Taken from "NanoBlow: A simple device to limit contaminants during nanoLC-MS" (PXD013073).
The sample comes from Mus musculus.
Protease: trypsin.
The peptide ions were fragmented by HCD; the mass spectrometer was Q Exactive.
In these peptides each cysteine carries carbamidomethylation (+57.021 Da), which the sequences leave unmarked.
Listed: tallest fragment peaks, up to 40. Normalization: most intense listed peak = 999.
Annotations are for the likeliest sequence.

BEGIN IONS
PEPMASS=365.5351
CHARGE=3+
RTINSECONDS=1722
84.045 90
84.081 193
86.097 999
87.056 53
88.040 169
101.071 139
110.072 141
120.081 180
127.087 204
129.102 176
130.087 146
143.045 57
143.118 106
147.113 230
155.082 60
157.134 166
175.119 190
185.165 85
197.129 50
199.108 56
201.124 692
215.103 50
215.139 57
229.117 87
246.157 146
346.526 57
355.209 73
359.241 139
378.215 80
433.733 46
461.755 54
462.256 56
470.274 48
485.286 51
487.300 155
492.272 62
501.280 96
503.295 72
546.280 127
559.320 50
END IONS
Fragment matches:
m/z 147.113: y1
m/z 462.256: y4
m/z 346.526: y9 3+
m/z 155.082: b2
m/z 129.102: y1-H2O
m/z 130.087: y1-NH3
m/z 461.755: y8-H2O 2+
m/z 127.087: a2
m/z 84.045: E-H2O immonium
m/z 84.081: K-NH3 immonium
m/z 86.097: L/I immonium
m/z 110.072: H immonium
Top hit: GPELVHVSEK
Estimated confidence: highly likely, 90%
Mods: none
Mass error: +6.1 ppm
Matched intensity: 42%
Bonds covered: 4 of 9
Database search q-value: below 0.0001
Observed mass: 1093.583 Da
Order taken from the database: E3-H6, V7-E9